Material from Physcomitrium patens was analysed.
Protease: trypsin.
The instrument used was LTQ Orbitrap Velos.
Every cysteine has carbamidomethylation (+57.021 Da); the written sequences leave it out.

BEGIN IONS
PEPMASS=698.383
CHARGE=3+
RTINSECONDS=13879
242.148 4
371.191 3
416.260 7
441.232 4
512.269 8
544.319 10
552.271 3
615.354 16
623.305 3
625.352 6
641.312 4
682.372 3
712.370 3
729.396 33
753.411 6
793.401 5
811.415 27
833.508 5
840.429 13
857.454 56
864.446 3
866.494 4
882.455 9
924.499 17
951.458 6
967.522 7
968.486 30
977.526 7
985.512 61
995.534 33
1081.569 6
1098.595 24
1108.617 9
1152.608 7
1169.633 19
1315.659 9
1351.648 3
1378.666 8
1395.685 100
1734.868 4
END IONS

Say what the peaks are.
416.260 [y4]; 544.319 [y5]; 615.354 [y6]; 729.396 [y7]; 857.454 [y8]; 985.512 [y9]; 1098.595 [y10]; 1169.633 [y11]; 242.148 [b3]; 682.372 [b7]; 811.415 [b8]; 924.499 [b9]; 995.534 [b10]; 1108.617 [b11]; 712.370 [y7-NH3]; 840.429 [y8-NH3]; 968.486 [y9-NH3]; 1081.569 [y10-NH3]; 1152.608 [y11-NH3]; 793.401 [b8-H2O]; 977.526 [b10-H2O]; 371.191 [internal GALE]; 441.232 [internal LEPT]; 512.269 [internal PTELA]; 625.352 [internal PTELAI]

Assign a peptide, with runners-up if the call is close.
1. IGALEPTELAIQQNAQGLAR (confident)

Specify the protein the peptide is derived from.
Fructose-bisphosphate aldolase (LOC112292683, A9SQI1), residues 149 to 168.

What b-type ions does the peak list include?
b3, b7, b8, b9, b10 and b11.

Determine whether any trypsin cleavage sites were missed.
None.